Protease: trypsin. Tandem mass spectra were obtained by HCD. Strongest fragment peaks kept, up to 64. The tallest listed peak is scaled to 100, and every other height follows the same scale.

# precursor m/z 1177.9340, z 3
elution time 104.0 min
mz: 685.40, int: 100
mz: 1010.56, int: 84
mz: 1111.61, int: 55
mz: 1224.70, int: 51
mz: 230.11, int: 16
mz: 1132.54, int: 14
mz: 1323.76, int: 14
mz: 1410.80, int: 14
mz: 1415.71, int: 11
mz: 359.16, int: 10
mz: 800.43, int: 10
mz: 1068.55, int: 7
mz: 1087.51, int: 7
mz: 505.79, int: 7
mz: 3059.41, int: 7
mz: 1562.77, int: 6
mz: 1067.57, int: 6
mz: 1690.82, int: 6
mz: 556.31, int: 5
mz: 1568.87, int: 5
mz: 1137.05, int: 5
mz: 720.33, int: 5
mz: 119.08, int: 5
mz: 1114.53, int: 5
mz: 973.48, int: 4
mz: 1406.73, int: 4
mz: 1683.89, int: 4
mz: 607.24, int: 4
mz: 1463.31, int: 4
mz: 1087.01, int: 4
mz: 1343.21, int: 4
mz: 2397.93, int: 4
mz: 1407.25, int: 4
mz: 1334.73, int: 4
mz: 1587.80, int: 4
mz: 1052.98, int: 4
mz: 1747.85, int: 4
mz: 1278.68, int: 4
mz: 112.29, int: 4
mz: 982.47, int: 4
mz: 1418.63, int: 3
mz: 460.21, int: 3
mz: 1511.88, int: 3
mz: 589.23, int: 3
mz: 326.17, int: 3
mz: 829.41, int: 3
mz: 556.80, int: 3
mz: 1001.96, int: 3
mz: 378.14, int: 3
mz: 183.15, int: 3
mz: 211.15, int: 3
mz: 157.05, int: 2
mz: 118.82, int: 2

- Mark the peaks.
  internal PL-CO 183.15; internal PL 211.15; b2 230.11; internal PLD 326.17; b3 359.16; b4 460.21; y9++ 505.79; y10++ 556.31; b5-H2O 589.23; b5 607.24; y6 685.40; b6 720.33; y7 800.43; b17++ 982.47; b18-H2O++ 1001.96; y9 1010.56; b19-NH3++ 1052.98; y10 1111.61; b9-H2O 1114.53; b9 1132.54; y11 1224.70; y24++ 1278.68; y12 1323.76; y26++ 1406.73; y13 1410.80; b12 1415.71; b13 1562.77; y15 1568.87; y16 1683.89; b14 1690.82; b15 1747.85

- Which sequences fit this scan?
  TQETM(+15.99)LQQRPSVFQGTN(+0.98)GTSVITPLDPTAQLR, probability 0.99

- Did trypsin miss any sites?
  No missed sites.